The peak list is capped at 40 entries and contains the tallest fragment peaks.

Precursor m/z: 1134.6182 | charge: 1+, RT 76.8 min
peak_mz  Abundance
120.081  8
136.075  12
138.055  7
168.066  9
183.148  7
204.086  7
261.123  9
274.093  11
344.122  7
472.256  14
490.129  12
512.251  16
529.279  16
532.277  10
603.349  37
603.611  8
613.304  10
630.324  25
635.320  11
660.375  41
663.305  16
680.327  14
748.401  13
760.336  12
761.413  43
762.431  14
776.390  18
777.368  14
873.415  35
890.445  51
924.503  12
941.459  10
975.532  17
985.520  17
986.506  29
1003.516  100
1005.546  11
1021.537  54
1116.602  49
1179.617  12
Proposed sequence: IPYTGPFNLL 0.99
Modified residues: none; Chemical formula: C56H83N11O14; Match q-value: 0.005; Protein's organism: Homo sapiens; Neutral mass: 1133.611 Da
Labelled peaks: 603.349 = y5; 660.375 = y6; 761.413 = y7; 1021.537 = y9; 532.277 = b5; 776.390 = b7; 890.445 = b8; 1003.516 = b9; 873.415 = b8-NH3; 985.520 = b9-H2O; 986.506 = b9-NH3; 183.148 = a2; 748.401 = a7; 975.532 = a9; 1116.602 = precursor-H2O; 261.123 = internal PY; 472.256 = internal PFNL; 120.081 = imm. F; 136.075 = imm. Y

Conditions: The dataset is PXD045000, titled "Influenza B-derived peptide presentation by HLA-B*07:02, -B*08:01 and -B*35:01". The biological source of the sample is Homo sapiens. Sample details: strain: C1R.B*07:02; material: B-lymphoblastoid cells; genotype: transfected with HLA-B*07:02; treatment: uninfected; extract: HLA class I peptides immunopurified with W6/32 antibody; fraction: pool 1. Peptides analyzed as is, no protease digest. Run on Q Exactive.